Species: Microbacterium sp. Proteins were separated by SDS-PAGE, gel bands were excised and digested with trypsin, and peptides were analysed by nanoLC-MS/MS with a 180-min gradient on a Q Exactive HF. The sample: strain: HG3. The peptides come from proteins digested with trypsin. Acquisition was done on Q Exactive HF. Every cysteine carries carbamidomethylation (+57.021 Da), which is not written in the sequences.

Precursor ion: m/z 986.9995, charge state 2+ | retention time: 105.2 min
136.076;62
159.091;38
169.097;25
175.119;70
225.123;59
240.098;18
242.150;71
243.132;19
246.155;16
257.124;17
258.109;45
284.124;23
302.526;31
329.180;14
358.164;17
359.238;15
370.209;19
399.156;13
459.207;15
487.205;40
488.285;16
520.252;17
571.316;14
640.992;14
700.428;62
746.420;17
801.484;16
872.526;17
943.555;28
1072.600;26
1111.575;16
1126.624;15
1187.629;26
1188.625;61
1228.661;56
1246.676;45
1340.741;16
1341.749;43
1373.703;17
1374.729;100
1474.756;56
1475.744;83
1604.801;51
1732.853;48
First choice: IQQETWDEAASLIELAR
Match probability: 99%
Molecular formula: C86H137N23O30; Calculated mass: 1971.9902 Da; Share of listed intensity explained: 33%; Bond coverage: 13 of 16; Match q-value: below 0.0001; Observed mass: 1971.984 Da; Order taken from the database: I1-Q2, S11-I13
Labelled peaks: 159.091 is W immonium; 175.119 is y1; 225.123 is b2-17; 242.150 is b2; 246.155 is y2; 359.238 is y3; 370.209 is b3; 488.285 is y4; 801.484 is y7; 872.526 is y8; 943.555 is y9; 1072.600 is y10; 1187.629 is y11; 1373.703 is y12; 1474.756 is y13
Looks chimeric with: VPADHLITALEELAPEVR (2+), giving 520.252 is b5; 571.316 is y5; 746.420 is b7; 1340.741 is y12